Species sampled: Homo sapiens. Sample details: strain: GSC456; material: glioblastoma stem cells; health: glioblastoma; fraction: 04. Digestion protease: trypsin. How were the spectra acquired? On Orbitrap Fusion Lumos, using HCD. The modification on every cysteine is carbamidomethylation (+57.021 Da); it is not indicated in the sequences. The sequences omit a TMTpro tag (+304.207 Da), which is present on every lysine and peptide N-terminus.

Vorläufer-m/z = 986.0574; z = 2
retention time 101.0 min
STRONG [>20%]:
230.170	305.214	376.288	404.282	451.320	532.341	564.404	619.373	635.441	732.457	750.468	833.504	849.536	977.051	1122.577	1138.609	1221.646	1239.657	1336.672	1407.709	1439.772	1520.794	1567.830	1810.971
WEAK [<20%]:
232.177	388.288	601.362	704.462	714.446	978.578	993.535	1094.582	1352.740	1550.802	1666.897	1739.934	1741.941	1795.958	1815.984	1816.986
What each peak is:
m/z 451.320: y1 +K
m/z 564.404: y2 +L
m/z 635.441: y3 +A
m/z 750.468: y4 +D
m/z 849.536: y5 +V
m/z 978.578: y6 +E
m/z 1138.609: y7 +C
m/z 1239.657: y8 +T
m/z 1352.740: y9 +L
m/z 1439.772: y10 +S
m/z 1567.830: y11 +Q
m/z 404.282: b1 +V
m/z 532.341: b2 +Q
m/z 619.373: b3 +S
m/z 732.457: b4 +L
m/z 833.504: b5 +T
m/z 993.535: b6 +C
m/z 1122.577: b7 +E
m/z 1221.646: b8 +V
m/z 1336.672: b9 +D
m/z 1407.709: b10 +A
m/z 1520.794: b11 +L
m/z 1550.802: y11-NH3
m/z 601.362: b3-H2O
m/z 714.446: b4-H2O
m/z 376.288: a1
m/z 704.462: a4
m/z 1094.582: a7
m/z 977.051: prec-H2O^2+
m/z 305.214: intact tag
First choice: VQSLTCEVDALK - firm
Elemental formula: C73[13C]14H149N17[15N]4O27S; Theoretical neutral mass: 1970.1004 Da; Share of listed intensity explained: 87%; Measured neutral mass: 1970.100 Da; Specificity: one end was not made by the enzyme; Order not fixed by the main ion series: none